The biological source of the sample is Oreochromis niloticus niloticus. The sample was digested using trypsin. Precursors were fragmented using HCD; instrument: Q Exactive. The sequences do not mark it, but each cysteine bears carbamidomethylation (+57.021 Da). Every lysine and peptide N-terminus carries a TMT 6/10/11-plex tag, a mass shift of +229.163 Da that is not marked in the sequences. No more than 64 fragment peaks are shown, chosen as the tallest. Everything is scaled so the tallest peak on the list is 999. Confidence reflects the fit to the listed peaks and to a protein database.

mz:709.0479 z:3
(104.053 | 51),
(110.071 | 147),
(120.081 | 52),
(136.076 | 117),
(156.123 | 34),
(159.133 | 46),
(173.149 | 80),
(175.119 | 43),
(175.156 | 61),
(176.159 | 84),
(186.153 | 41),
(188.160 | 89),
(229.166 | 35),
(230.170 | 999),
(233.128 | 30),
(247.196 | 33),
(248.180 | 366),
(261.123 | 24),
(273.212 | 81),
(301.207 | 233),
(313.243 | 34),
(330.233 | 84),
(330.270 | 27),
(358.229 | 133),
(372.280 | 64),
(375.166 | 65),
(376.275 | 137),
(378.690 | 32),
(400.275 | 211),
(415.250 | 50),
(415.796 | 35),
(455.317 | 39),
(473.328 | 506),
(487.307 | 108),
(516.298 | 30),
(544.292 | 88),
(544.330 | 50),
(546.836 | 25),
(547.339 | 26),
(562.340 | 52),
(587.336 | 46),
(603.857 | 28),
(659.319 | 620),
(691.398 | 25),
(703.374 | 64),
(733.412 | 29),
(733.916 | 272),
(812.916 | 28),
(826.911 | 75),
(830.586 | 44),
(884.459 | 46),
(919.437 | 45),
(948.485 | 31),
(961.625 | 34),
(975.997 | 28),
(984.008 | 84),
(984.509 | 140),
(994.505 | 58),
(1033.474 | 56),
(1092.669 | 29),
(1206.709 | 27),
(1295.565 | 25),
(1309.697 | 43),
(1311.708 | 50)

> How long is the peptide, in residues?
12 residues long.

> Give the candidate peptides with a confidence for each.
QGEDPYNMMKPK
Probability correct: 99%
Competing matches: none in contention

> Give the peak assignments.
y1 at 376.275; y2 at 473.328; y3 at 830.586; y3 2+ at 415.796; y4 at 961.625; y5 at 1092.669; y5 2+ at 546.836; y6 at 1206.709; y6 2+ at 603.857; y8 2+ at 733.916; y11 2+ at 884.459; b1 at 358.229; b2 at 415.250; b3 at 544.292; b4 at 659.319; b6 at 919.437; b7 at 1033.474; b9 at 1295.565; b10 2+ at 826.911; y2-H2O at 455.317; a1 at 330.233; a3 at 516.298; prec-NH3 3+ at 703.374; int PY-CO at 233.128; int PY at 261.123; int PYN at 375.166; int PYNMMK at 994.505; Imm-M at 104.053; Imm-Y at 136.076; whole tag at 230.170; y5 2+ M+1 at 547.339

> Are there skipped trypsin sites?
Zero.

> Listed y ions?
y1, y2, y3, y4, y5, y6, y8 and y11.

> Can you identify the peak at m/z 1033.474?
m/z 1033.474 is b7: the first 7 residues (QGEDPYN), charge 1+.